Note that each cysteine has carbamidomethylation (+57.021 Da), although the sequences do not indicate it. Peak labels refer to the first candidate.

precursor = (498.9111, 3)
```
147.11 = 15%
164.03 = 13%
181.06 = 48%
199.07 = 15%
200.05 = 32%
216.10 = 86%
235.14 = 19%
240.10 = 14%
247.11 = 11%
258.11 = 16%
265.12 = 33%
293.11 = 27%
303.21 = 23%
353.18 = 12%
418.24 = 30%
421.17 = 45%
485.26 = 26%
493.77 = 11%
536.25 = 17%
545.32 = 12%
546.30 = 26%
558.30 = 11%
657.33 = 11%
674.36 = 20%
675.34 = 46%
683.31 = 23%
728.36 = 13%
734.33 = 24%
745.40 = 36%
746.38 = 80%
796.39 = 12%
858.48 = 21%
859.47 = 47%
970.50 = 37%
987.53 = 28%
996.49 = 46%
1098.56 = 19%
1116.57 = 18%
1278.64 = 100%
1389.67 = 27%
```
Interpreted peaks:
m/z 147.11: y1+
m/z 303.21: y2+
m/z 418.24: y3+
m/z 546.30: y4+
m/z 675.34: y5+
m/z 746.38: y6+
m/z 859.47: y7+
m/z 987.53: y8+
m/z 1116.57: y9+
m/z 216.10: b2+
m/z 657.33: y5-H2O+
m/z 728.36: y6-H2O+
m/z 970.50: y8-NH3+
m/z 485.26: y8-H2O++
m/z 1098.56: y9-H2O+
m/z 1389.67: y11-H2O+
m/z 199.07: b2-NH3+
m/z 240.10: int(EQ-H2O)
m/z 258.11: int(EQ)
m/z 265.12: int(YE-CO)
m/z 293.11: int(YE)
m/z 421.17: int(QYE)
Suggested sequence: SQYEQLAEQN[Deamidated]RK
Confidence: high, 90%
Calculated mass: 1493.7110 Da
Mass error: +0.3 ppm
Intensity explained: 59%
Bonds covered: 10 of 11
Protein match: Keratin, type I cytoskeletal 10 (KRT10, P13645)
Position in protein: 323-334
Stretches of unproven order: S1-Q2

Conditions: Sample origin: Caenorhabditis elegans. Conditions of this sample: material: whole worm lysate, RNA bait pulldown; time: gravid adult; medium: NGM plates with E. coli HB101. Proteins were proteolysed with trypsin. Tandem mass spectra were obtained on Q Exactive. Charge deconvolution was applied to those fragments whose charge was readable.